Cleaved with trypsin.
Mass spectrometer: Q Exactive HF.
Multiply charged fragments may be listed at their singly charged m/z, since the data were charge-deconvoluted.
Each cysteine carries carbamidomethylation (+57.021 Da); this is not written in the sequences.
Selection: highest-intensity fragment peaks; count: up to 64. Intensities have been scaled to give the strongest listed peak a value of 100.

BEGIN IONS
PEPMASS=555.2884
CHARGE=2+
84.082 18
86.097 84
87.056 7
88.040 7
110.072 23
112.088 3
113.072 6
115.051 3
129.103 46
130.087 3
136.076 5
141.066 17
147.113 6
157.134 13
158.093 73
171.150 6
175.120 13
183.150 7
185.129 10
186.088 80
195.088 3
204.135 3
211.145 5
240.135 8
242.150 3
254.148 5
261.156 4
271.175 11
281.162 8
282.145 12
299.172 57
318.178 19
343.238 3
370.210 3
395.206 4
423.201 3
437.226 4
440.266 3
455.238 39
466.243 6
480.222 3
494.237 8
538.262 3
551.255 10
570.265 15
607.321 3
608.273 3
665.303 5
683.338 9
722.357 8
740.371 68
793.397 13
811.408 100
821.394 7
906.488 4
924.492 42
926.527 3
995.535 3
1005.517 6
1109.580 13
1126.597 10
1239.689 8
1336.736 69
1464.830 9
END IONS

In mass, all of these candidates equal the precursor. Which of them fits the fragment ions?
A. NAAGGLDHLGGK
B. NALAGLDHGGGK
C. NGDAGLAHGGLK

Candidate B.

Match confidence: 0.99
Ion assignments: immonium K-NH3 = 84.082; immonium L/I = 86.097; a1 = 87.056; immonium D = 88.040; immonium H = 110.072; int GG = 115.051; y1-H2O = 129.103; y1-NH3 = 130.087; y1 = 147.113; int AL-CO = 157.134; a2 = 158.093; int AL = 185.129; b2 = 186.088; int HG = 195.088; y2 = 204.135; int LAG = 242.150; y3 = 261.156; a3 = 271.175; b3-H2O = 281.162; b3-NH3 = 282.145; b3 = 299.172; y4 = 318.178; b4 = 370.210; int GLDH = 423.201; y5 = 455.238; y6 = 570.265; y8-H2O = 722.357; y8 = 740.371; y9-H2O = 793.397; y9 = 811.408; y10-H2O = 906.488; y10 = 924.492; y11 = 995.535; p = 1109.580